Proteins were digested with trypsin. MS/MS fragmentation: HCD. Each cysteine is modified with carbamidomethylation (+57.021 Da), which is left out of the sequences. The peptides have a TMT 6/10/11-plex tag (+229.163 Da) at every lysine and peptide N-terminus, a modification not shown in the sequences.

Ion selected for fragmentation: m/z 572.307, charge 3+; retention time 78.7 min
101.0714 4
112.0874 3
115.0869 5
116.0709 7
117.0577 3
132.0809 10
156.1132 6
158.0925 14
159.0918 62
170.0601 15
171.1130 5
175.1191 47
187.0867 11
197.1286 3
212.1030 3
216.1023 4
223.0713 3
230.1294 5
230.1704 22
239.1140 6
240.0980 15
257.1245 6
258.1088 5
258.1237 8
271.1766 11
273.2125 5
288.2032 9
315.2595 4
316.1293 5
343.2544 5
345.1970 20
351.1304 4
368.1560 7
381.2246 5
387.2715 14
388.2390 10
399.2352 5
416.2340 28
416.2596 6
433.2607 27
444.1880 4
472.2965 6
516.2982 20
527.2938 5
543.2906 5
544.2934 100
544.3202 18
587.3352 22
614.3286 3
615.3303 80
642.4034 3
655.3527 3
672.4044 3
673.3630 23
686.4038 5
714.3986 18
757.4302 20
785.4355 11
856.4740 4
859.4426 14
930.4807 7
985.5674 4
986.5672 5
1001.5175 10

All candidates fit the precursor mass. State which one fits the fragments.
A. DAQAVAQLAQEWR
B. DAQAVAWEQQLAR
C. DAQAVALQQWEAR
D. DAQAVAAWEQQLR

D, i.e. DAQAVAAWEQQLR. Matches (b and y ions) = 9 for A, 9 for B, 9 for C and 15 for D.

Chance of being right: 99%
Assignments: 101.0714 immonium Q | 112.0874 immonium R-NH3 | 158.0925 y1-NH3 | 159.0918 immonium W | 171.1130 internal AV | 175.1191 y1 | 230.1294 internal AW-CO | 230.1704 tag ion | 240.0980 internal EQ-H2O | 257.1245 internal QQ | 258.1088 internal EQ | 258.1237 internal AW | 271.1766 y2-NH3 | 288.2032 y2 | 316.1293 internal WE | 345.1970 b1 | 388.2390 a2 | 399.2352 y3-NH3 | 416.2340 b2 | 416.2596 y3 | 444.1880 internal WEQ | 516.2982 a3 | 527.2938 y4-NH3 | 544.2934 b3 | 544.3202 y4 | 587.3352 a4 | 615.3303 b4 | 655.3527 y5-H2O | 673.3630 y5 | 686.4038 a5 | 714.3986 b5 | 785.4355 b6 | 856.4740 b7 | 859.4426 y6 | 930.4807 y7 | 1001.5175 y8